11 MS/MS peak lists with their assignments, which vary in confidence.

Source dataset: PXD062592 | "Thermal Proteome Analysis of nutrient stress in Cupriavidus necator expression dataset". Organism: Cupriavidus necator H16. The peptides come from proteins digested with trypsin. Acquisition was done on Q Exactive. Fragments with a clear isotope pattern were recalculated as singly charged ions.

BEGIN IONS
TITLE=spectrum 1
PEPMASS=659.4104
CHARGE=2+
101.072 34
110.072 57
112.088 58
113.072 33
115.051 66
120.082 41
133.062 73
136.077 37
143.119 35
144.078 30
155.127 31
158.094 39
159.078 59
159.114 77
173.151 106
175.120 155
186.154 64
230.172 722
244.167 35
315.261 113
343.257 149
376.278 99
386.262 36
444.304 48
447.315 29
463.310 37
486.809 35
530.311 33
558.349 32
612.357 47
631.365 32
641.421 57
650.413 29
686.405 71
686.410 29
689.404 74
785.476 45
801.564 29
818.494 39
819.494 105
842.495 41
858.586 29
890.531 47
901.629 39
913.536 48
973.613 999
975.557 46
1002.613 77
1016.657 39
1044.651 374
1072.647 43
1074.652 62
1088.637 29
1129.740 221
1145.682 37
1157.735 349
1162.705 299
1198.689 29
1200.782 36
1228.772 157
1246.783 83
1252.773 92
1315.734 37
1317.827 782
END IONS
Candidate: (tmt)-ITK(tmt)GDALAA, 0.99
Modifications: a TMT 6/10/11-plex tag on the N-terminus and a TMT 6/10/11-plex tag on K3
Precursor error: -0.5 ppm
Cleavage: one end was not made by the enzyme
Fragment ions: 343.257 is b1, 444.304 is b2, 801.564 is b3, 858.586 is b4, 973.613 is b5, 1044.651 is b6, 1157.735 is b7, 1228.772 is b8, 315.261 is a1, 1016.657 is a6, 1129.740 is a7, 1200.782 is a8, 650.413 is parent-H2O(2+), 1317.827 is parent, 631.365 is int. TK(tmt)GD, 230.172 is whole tag

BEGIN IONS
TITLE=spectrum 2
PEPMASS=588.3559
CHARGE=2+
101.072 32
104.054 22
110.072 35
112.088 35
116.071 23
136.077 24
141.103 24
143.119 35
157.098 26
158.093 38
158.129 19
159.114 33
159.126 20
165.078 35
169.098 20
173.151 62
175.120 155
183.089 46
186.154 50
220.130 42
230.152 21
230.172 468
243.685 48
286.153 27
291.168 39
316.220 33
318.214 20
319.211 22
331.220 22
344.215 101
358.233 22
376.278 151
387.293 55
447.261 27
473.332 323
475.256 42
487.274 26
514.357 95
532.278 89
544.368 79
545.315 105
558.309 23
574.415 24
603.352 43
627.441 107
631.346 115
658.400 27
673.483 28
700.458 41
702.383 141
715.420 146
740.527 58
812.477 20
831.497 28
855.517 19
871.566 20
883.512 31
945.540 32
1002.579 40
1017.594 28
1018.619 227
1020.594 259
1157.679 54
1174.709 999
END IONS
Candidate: (tmt)-NMGVAPK(tmt) as its M+1 isotope, 0.99
Modifications: a TMT 6/10/11-plex tag on the N-terminus and a TMT 6/10/11-plex tag on K7
Fragment ions: 376.278 is y1, 473.332 is y2, 544.368 is y3, 700.458 is y5, 831.497 is y6, 344.215 is b1, 475.256 is b2, 532.278 is b3, 631.346 is b4, 702.383 is b5, 316.220 is a1, 447.261 is a2, 603.352 is a4, 1174.709 is parent, 104.054 is Imm-M, 230.172 is whole tag

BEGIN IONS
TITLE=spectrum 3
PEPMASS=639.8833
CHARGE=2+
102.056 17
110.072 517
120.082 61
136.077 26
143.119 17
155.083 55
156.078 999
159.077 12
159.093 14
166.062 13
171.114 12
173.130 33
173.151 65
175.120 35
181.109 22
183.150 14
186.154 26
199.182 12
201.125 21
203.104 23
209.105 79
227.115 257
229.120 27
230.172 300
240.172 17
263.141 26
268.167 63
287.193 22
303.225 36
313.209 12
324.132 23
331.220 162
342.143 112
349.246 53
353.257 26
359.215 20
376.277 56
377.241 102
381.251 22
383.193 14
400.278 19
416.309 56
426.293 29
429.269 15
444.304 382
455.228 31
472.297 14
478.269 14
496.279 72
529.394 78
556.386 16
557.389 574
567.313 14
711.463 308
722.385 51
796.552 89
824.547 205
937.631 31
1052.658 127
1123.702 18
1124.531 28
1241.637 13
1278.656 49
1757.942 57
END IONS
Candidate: (tmt)-TLLPGLIDAH, 0.99
Modifications: a TMT 6/10/11-plex tag on the N-terminus
Precursor error: -2.0 ppm
Cleavage: one end was not made by the enzyme
Fragment ions: 156.078 is y1, 227.115 is y2, 342.143 is y3, 455.228 is y4, 722.385 is y7, 331.220 is b1, 444.304 is b2, 557.389 is b3, 711.463 is b5, 824.547 is b6, 937.631 is b7, 1052.658 is b8, 1123.702 is b9, 209.105 is y2-H2O, 324.132 is y3-H2O, 426.293 is b2-H2O, 303.225 is a1, 416.309 is a2, 529.394 is a3, 796.552 is a6, 143.119 is int. GL-CO, 155.083 is int. PG, 171.114 is int. GL, 201.125 is int. ID-CO, 229.120 is int. ID, 268.167 is int. LPG, 381.251 is int. LLPG, 496.279 is int. PGLID, 567.313 is int. PGLIDA, 110.072 is Imm-H, 230.172 is whole tag

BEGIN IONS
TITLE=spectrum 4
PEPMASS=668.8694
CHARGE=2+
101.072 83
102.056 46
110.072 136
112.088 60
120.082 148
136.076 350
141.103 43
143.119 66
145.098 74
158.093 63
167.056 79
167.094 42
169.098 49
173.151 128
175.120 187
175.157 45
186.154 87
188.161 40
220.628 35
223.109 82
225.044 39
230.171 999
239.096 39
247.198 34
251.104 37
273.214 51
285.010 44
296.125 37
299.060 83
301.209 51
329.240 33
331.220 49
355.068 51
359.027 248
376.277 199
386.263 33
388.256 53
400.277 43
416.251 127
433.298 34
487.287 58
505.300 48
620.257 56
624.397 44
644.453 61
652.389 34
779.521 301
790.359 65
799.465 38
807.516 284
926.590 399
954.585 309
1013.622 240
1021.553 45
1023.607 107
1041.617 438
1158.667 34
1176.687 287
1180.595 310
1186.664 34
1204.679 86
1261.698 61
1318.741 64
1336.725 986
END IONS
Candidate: (tmt)-K(tmt)GYFSYGG, 0.98
Modifications: a TMT 6/10/11-plex tag on the N-terminus and a TMT 6/10/11-plex tag on K1
Precursor error: +1.0 ppm
Cleavage: one end was not made by the enzyme
Fragment ions: 296.125 is y3, 644.453 is b2, 807.516 is b3, 954.585 is b4, 1041.617 is b5, 1204.679 is b6, 1261.698 is b7, 1023.607 is b5-H2O, 1186.664 is b6-H2O, 779.521 is a3, 926.590 is a4, 1013.622 is a5, 1176.687 is a6, 120.082 is Imm-F, 136.076 is Imm-Y, 230.171 is whole tag

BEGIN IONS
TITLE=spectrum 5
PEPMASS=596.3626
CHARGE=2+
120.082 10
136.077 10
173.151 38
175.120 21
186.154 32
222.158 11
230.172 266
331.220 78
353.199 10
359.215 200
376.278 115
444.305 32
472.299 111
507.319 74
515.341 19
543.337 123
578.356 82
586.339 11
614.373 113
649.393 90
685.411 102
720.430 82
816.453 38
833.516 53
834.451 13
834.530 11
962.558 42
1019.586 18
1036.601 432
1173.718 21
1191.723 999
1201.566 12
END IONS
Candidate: (tmt)-ELAAAMK(tmt), 0.99
Modifications: a TMT 6/10/11-plex tag on the N-terminus and a TMT 6/10/11-plex tag on K7
Precursor error: +0.6 ppm
Cleavage: one end was not made by the enzyme
Fragment ions: 376.278 is y1, 507.319 is y2, 578.356 is y3, 649.393 is y4, 720.430 is y5, 833.516 is y6, 359.215 is b1, 472.299 is b2, 543.337 is b3, 614.373 is b4, 685.411 is b5, 816.453 is b6, 331.220 is a1, 444.305 is a2, 515.341 is a3, 1191.723 is parent, 230.172 is whole tag

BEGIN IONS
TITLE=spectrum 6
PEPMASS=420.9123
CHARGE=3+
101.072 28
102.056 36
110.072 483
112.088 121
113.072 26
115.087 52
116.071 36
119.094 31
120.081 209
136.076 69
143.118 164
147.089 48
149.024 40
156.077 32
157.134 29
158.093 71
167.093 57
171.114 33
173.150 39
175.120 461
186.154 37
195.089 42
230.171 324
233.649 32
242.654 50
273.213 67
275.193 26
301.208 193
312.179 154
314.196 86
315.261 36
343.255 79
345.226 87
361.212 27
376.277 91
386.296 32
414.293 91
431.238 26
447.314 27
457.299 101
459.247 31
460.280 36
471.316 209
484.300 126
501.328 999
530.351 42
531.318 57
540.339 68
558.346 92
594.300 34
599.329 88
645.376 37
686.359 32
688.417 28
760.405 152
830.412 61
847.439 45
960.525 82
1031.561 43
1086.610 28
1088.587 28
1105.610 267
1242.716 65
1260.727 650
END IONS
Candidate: (tmt)-ALGSSDGLRR, 0.99
Modifications: a TMT 6/10/11-plex tag on the N-terminus
Precursor error: +0.1 ppm
Cleavage: one end was not made by the enzyme
Fragment ions: 175.120 is y1, 501.328 is y4, 847.439 is y8, 960.525 is y9, 301.208 is b1, 414.293 is b2, 471.316 is b3, 558.346 is b4, 645.376 is b5, 760.405 is b6, 1086.610 is b9, 158.093 is y1-NH3, 314.196 is y2-NH3, 484.300 is y4-NH3, 242.654 is y4-NH3(2+), 599.329 is y5-NH3, 686.359 is y6-NH3, 830.412 is y8-NH3, 540.339 is b4-H2O, 273.213 is a1, 386.296 is a2, 530.351 is a4, 1260.727 is parent, 143.118 is int. LG-CO, 171.114 is int. LG, 112.088 is Imm-R-NH3, 230.171 is whole tag

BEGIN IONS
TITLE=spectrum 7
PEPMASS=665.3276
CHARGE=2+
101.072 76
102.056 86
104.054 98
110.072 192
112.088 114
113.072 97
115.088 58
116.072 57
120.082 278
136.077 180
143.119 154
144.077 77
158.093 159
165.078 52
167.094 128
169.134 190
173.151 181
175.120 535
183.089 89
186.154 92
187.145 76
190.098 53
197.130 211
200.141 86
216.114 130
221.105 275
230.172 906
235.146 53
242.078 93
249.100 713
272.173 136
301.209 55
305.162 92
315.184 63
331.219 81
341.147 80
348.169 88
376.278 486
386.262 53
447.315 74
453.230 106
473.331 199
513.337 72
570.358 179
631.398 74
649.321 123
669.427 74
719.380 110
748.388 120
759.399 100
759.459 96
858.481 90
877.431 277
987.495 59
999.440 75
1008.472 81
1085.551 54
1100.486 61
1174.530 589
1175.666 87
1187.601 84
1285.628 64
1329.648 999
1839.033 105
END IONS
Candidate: (tmt)-TC(cam)TGVEMFR, 0.99
Modifications: a TMT 6/10/11-plex tag on the N-terminus and carbamidomethylation on C2
Precursor error: -1.0 ppm
Cleavage: one end was not made by the enzyme
Fragment ions: 175.120 is y1, 453.230 is y3, 999.440 is y8, 331.219 is b1, 649.321 is b4, 748.388 is b5, 877.431 is b6, 1008.472 is b7, 158.093 is y1-NH3, 305.162 is y2-NH3, 1329.648 is parent, 102.056 is Imm-E, 104.054 is Imm-M, 112.088 is Imm-R-NH3, 120.082 is Imm-F, 230.172 is whole tag

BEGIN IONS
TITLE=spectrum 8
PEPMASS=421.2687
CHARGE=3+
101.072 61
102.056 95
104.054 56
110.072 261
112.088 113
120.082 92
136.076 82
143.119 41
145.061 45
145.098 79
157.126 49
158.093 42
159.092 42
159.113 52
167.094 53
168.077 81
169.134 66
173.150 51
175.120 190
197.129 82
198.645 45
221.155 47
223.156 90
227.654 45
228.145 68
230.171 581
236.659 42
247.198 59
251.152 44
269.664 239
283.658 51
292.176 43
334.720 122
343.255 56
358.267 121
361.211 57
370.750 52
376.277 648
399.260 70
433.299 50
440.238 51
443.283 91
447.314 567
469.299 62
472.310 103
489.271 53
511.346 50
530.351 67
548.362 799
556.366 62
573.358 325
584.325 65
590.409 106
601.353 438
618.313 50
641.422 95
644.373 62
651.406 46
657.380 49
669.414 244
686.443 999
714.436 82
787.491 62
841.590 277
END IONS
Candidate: K(tmt)NEITAK(tmt), 0.50; (tmt)-KNEITAK(tmt), 0.25; something unlisted, 0.25
Positional isomers that this scan does not fully resolve.
Fragment ions (best match): 376.277 is y1, 447.314 is y2, 548.362 is y3, 221.155 is y4(3+), 472.310 is b2, 236.659 is b2(2+), 601.353 is b3, 714.436 is b4, 358.267 is y1-H2O, 530.351 is y3-H2O, 227.654 is b2-H2O(2+), 228.145 is b2-NH3(2+), 584.325 is b3-NH3, 292.176 is b3-H2O(2+), 573.358 is a3, 686.443 is a4, 102.056 is Imm-E, 230.171 is whole tag

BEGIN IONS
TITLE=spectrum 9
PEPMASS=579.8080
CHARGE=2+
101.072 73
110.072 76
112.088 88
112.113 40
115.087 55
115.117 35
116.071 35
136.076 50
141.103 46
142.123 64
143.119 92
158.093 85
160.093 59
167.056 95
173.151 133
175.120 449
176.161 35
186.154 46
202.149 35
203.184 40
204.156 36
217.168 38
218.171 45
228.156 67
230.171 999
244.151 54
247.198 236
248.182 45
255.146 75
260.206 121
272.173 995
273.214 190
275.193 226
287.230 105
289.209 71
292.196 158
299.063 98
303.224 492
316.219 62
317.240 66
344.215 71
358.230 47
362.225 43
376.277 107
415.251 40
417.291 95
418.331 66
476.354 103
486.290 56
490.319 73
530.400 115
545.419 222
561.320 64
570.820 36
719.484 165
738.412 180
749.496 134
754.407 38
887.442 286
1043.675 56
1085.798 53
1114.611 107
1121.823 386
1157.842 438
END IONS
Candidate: (tmt)-GAGAGTGADPR, 0.99
Modifications: a TMT 6/10/11-plex tag on the N-terminus
Precursor error: +1.9 ppm
Cleavage: one end was not made by the enzyme
Fragment ions: 175.120 is y1, 272.173 is y2, 358.230 is b2, 415.251 is b3, 486.290 is b4, 887.442 is b9, 158.093 is y1-NH3, 255.146 is y2-NH3, 754.407 is b8-H2O, 112.088 is Imm-R-NH3, 230.171 is whole tag

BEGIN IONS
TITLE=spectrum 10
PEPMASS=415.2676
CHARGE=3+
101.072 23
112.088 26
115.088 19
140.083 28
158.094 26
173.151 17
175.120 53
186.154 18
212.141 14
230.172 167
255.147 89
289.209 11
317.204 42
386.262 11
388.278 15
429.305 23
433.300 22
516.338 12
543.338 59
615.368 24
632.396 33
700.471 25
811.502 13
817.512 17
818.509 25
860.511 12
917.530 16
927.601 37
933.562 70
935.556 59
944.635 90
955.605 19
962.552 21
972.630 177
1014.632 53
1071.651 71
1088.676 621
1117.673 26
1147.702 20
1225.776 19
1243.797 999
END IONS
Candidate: (tmt)-SVQAK(tmt)PR, 0.99
Modifications: a TMT 6/10/11-plex tag on the N-terminus and a TMT 6/10/11-plex tag on K5
Precursor error: -0.3 ppm
Cleavage: one end was not made by the enzyme
Fragment ions: 175.120 is y1, 700.471 is y4, 927.601 is y6, 317.204 is b1, 615.368 is b4, 972.630 is b5, 158.094 is y1-NH3, 255.147 is y2-NH3, 811.502 is y5-NH3, 955.605 is b5-NH3, 289.209 is a1, 388.278 is a2, 516.338 is a3, 944.635 is a5, 1243.797 is parent, 101.072 is Imm-Q, 112.088 is Imm-R-NH3, 230.172 is whole tag

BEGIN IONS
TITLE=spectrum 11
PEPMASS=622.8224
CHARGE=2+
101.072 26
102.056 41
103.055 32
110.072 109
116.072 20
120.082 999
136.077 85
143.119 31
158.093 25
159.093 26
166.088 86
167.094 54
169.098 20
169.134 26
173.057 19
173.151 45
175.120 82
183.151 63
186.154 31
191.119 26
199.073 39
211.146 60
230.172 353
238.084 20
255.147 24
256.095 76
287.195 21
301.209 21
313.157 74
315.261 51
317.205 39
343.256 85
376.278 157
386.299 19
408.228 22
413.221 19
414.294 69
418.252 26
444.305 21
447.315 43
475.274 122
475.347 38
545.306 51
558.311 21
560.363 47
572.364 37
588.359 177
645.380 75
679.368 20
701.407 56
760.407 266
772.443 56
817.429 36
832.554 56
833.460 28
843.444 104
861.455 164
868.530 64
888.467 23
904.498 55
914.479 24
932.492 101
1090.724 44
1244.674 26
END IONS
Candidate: (tmt)-STGLGDTAFF, 0.99
Modifications: a TMT 6/10/11-plex tag on the N-terminus
Precursor error: +1.2 ppm
Cleavage: one end was not made by the enzyme
Fragment ions: 166.088 is y1, 313.157 is y2, 317.205 is b1, 418.252 is b2, 475.274 is b3, 588.359 is b4, 645.380 is b5, 760.407 is b6, 861.455 is b7, 932.492 is b8, 843.444 is b7-H2O, 914.479 is b8-H2O, 560.363 is a4, 833.460 is a7, 904.498 is a8, 173.057 is int. GD, 120.082 is Imm-F, 230.172 is whole tag